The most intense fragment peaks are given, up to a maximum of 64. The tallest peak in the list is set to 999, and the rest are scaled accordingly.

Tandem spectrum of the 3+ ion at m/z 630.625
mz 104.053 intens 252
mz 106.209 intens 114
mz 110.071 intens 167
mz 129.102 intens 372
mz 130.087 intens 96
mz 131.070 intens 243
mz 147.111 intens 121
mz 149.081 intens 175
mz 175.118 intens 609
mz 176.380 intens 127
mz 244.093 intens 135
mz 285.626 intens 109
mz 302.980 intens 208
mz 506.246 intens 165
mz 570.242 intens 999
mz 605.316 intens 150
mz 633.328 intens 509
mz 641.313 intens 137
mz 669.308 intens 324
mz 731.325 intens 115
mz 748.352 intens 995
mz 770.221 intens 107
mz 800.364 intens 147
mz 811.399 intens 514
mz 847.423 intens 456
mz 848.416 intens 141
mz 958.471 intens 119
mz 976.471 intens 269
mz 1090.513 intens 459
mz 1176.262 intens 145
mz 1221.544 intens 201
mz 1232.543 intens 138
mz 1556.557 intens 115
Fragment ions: 104.053: M immonium; 110.071: H immonium; 175.118: y1; 244.093: int. NE; 285.626: b4^2; 506.246: b4-64; 570.242: b4; 605.316: b5-64; 633.328: y5; 641.313: a5; 669.308: b5; 731.325: y6-17; 748.352: y6; 800.364: b6; 847.423: y7; 958.471: y8-18; 976.471: y8; 1090.513: y9; 1221.544: y10
Interpretation: M[Oxidation]REHVMNEVDTNKDR
Est. probability: 0.99
Theoretical neutral mass: 1888.8520 Da

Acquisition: Source species: Homo sapiens. Digestion protease: trypsin. For these measurements the instrument was Q Exactive and fragmentation was done by HCD.